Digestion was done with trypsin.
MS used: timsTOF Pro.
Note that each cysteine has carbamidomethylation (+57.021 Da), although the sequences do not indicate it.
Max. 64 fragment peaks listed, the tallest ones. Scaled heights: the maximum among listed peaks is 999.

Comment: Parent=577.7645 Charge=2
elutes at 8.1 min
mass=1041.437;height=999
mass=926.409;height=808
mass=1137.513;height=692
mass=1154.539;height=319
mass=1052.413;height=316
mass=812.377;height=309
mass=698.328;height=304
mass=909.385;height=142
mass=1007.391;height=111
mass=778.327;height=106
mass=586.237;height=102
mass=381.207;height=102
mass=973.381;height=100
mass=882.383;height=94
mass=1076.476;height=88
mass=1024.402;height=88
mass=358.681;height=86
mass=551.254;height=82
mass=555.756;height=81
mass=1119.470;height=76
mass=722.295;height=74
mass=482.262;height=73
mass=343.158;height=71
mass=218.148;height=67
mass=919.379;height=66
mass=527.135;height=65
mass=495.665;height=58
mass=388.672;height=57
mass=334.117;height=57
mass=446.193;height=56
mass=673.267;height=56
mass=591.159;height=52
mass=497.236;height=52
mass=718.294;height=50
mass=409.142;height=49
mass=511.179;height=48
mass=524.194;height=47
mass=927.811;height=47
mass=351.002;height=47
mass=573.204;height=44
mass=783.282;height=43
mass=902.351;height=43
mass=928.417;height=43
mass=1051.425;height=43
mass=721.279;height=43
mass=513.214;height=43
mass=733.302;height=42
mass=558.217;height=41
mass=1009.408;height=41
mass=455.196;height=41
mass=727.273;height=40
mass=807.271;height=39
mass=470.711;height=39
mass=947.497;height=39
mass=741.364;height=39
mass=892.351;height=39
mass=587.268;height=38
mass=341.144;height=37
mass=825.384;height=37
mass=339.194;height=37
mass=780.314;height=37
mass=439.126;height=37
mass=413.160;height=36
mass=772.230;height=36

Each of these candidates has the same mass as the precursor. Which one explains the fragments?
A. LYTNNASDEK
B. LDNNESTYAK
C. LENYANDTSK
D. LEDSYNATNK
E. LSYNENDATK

Option B. The b and y ion matches total 1 for A, 10 for B, 1 for C, 2 for D and 1 for E.

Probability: 0.99
Annotated peaks: 218.15 -> y2, 343.16 -> b3, 381.21 -> y3, 455.20 -> y8-NH3++, 482.26 -> y4, 586.24 -> b5, 673.27 -> b6, 698.33 -> y6, 812.38 -> y7, 909.39 -> y8-NH3, 919.38 -> b8-H2O, 926.41 -> y8, 1024.40 -> y9-NH3, 1041.44 -> y9